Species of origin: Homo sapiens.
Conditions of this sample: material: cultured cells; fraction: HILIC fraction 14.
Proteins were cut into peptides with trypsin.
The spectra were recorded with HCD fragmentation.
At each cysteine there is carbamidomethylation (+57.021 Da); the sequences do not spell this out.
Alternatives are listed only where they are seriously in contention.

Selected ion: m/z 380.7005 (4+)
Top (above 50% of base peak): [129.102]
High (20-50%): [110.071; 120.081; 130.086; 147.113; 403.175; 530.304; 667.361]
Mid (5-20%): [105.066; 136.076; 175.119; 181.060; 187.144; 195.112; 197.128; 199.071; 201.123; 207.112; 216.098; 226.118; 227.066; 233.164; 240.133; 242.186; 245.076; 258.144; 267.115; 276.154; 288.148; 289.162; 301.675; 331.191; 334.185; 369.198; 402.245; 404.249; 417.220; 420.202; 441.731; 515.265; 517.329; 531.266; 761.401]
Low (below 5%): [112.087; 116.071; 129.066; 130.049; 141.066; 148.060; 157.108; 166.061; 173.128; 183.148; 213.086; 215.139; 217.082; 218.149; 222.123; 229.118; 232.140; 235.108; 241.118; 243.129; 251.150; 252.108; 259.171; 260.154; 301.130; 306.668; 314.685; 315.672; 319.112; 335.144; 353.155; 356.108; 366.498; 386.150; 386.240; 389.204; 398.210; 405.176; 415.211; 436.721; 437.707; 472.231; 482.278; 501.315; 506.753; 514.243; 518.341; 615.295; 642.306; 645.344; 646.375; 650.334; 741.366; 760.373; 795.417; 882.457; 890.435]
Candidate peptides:
1. RMDKVEDELKEK (confident, 99%)
Mods: none; Elemental formula: C63H110N18O23S; Theoretical neutral mass: 1518.7712 Da; Precursor mass error: +1.1 ppm; Share of listed intensity explained: 38%; Bond coverage: 10 of 11; Protein match: Structural maintenance of chromosomes protein 1A (SMC1A, Q14683); Taxon: Homo sapiens; Stretches of unproven order: R1-M2
Ions assigned:
Imm-R-17: 112.087
y1-18: 129.102
y1-17: 130.086
y1: 147.113
y2-18: 258.144
y4(2+): 259.171
a2: 260.154
y2: 276.154
b2: 288.148
b5-18(2+): 306.668
y5-18(2+): 314.685
b5(2+): 315.672
b3-17: 386.150
y3-18: 386.240
b3: 403.175
y3: 404.249
y7-18(2+): 436.721
b7(2+): 437.707
b4-17: 514.243
y4: 517.329
b4: 531.266
y5: 646.375
b6-18: 741.366
y6: 761.401
y7: 890.435